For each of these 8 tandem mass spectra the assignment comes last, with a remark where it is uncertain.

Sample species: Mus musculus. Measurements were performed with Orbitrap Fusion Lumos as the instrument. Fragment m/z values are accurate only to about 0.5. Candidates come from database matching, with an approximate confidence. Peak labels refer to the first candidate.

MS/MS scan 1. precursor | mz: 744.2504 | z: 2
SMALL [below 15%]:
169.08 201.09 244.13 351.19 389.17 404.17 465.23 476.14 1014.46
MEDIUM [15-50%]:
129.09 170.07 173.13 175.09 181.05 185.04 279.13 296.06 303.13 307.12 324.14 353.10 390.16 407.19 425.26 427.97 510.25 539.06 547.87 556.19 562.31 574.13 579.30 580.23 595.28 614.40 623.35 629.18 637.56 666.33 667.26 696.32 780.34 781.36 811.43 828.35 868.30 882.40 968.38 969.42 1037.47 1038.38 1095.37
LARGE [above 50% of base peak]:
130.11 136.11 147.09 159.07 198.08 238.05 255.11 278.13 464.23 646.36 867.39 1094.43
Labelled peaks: y1 +K (147.09), y2 +M (278.13), y3 +W (464.23), y4 +D (579.30), y5 +S (666.33), y6 +N (780.34), y7 +S (867.39), y8 +T (968.38), b2 +S[Phospho]Q (296.06), b3 +G (353.10), y1-H2O (129.09), y4-NH3 (562.31), y9-H3PO4 (1037.47), y10-H3PO4 (1094.43), y10-H3PO4²⁺ (547.87), b2-H3PO4 (198.08), b3-H3PO4 (255.11), immonium W (159.07), y3 iso1 (465.23), y5 iso1 (667.26), y6 iso1 (781.36), y7 iso1 (868.30), y8 iso1 (969.42), y9-H3PO4 iso1 (1038.38), y10-H3PO4 iso1 (1095.37)
Putative peptide: S[Phospho]QGS[Phospho]TSNSDWMK 90%; S[Phospho]QGST[Phospho]SNSDWMK 5%
Modifications: phosphorylation on S1 and phosphorylation on S4
Formula: C53H84N16O28P2S
Cleavages seen: 10 of 11
Protein match: Microtubule-associated protein 1B (Map1b, P14873)
Order not fixed by the main ion series: S1-Q2

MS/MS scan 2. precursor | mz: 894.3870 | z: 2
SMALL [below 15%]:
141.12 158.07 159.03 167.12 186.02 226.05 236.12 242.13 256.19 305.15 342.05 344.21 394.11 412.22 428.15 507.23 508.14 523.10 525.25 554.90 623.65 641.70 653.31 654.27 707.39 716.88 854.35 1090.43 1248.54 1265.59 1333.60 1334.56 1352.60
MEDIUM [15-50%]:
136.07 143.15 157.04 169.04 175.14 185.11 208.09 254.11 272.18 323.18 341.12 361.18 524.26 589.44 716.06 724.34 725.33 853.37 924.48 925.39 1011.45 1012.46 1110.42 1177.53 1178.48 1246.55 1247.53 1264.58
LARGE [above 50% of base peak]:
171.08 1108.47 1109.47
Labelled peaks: y1 +R (175.14), y2 +W (361.18), y3 +Y (524.26), y4 +E (653.31), y5 +A (724.34), y6 +E (853.37), y7 +A (924.48), y8 +S (1011.45), y9 +P (1108.47), y9²⁺ (554.90), b2 +VA (171.08), b3 +A (242.13), y1-H2O (157.04), y2-NH3 (344.21), y3-NH3 (507.23), y5-NH3 (707.39), y10-H3PO4 (1177.53), y10-H3PO4²⁺ (589.44), b13-H2O (1246.55), a2 (143.15), y11-H3PO4 or b13 (1264.58), immonium Y (136.07), immonium W (159.03), y3 iso1 (525.25), y5 iso1 (725.33), y6 iso1 (854.35), y7 iso1 (925.39), y8 iso1 (1012.46), y9 iso1 (1109.47), y10-H3PO4 iso1 (1178.48), b13-H2O iso1 (1247.53)
Putative peptide: VAAPSSS[Phospho]PSAEAEYWR 75%; VAAPS[Phospho]SSPSAEAEYWR 15%; VAAPSS[Phospho]SPSAEAEYWR 5%
Protein match: Brefeldin A-inhibited guanine nucleotide-exchange protein 3 (Arfgef3, Q3UGY8)

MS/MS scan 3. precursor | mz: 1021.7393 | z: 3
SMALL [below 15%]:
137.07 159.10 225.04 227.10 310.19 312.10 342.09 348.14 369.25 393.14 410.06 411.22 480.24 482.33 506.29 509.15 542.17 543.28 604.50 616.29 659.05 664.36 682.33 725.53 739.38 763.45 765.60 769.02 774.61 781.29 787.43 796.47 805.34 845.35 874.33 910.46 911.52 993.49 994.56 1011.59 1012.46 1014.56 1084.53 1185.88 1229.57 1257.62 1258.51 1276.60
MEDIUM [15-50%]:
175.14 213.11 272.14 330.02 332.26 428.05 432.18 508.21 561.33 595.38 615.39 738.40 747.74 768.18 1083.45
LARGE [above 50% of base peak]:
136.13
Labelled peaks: no ion series assigned
Putative peptide: not identified

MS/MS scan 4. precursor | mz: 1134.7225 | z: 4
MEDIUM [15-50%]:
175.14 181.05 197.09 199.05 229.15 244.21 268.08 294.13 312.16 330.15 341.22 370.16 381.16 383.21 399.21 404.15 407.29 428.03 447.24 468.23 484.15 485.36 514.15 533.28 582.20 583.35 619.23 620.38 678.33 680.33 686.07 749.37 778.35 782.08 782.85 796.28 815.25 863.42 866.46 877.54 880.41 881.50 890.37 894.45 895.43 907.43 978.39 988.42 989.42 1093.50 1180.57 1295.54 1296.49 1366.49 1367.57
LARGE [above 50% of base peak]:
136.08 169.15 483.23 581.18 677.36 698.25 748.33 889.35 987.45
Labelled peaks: no ion series assigned
Putative peptide: no peptide assigned

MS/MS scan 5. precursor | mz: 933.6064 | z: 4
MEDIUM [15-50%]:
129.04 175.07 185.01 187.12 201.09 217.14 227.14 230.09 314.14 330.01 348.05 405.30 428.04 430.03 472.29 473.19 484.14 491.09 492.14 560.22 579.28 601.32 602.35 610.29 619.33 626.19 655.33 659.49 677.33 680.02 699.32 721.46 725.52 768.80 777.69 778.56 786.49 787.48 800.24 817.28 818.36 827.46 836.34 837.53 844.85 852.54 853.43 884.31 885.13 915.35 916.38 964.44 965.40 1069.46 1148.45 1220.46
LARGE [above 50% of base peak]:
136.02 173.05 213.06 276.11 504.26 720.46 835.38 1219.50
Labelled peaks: no ion series assigned
Putative peptide: unknown

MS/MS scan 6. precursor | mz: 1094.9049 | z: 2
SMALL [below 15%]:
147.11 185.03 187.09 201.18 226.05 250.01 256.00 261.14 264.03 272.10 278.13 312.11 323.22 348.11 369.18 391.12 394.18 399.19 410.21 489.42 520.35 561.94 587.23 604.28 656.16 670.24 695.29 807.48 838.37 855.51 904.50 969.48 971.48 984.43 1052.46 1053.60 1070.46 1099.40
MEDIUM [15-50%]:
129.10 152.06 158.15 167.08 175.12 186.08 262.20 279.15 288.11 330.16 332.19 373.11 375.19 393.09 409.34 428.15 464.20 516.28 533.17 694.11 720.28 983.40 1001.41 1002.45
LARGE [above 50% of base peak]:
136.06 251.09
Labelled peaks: y1 +K (147.11), y2 +D (262.20), y3 +E (391.12), y4 +E (520.35), y9 (1099.40), b2 +DY (279.15), b3 +N (393.09), b4 +A (464.20), y1-H2O (129.10), y6-H3PO4 (720.28), y8-H3PO4 (904.50), y9-H3PO4 (1001.41), b2-H2O (261.14), b3-H2O (375.19), b5-H2O (533.17), b6-H2O (604.28), a2 (251.09), immonium Y (136.06), b3 iso1 (394.18)
Putative peptide: DYNASASTIS[Phospho]PPSS[Phospho]MEEDK 40%; DYNASASTIS[Phospho]PPS[Phospho]SMEEDK 20%; DYNAS[Phospho]ASTISPPSS[Phospho]MEEDK 15%; DYNASAST[Phospho]ISPPSS[Phospho]MEEDK 5%; another sequence or form 20%

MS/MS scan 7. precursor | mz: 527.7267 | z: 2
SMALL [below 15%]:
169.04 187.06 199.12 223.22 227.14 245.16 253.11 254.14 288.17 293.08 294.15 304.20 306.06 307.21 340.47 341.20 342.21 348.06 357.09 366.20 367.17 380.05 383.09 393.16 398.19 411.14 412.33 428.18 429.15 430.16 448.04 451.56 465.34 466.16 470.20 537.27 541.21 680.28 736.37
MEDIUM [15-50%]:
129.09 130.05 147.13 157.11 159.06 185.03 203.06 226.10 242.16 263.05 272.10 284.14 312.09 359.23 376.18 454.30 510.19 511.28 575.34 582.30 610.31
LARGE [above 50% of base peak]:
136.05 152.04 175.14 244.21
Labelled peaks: y1 +K (147.13), y2 +P (244.21), y3 +L (357.09), y4 +P (454.30), y5 +S (541.21), b2 +DS (203.06), y1-H2O (129.09), y6-H3PO4 (610.31), b2-H2O (185.03), b3-H2O (242.16), b7-H2O (680.28), a2 (175.14)
Putative peptide: DSGSS[Phospho]SPLPK 50%; DSGS[Phospho]SSPLPK 25%; DSGSSS[Phospho]PLPK 20%
Protein match: Glucocorticoid-induced transcript 1 protein (Glcci1, Q8K3I9)

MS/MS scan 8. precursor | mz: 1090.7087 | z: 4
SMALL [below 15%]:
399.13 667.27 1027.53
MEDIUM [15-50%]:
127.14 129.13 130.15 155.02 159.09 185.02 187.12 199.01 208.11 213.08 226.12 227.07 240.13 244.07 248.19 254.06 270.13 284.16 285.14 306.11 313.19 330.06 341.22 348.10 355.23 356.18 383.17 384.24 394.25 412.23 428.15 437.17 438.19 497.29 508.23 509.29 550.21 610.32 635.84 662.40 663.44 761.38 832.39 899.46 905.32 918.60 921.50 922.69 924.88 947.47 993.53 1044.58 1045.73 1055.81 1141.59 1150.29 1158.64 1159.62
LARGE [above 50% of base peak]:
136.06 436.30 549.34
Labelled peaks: no ion series assigned
Putative peptide: unknown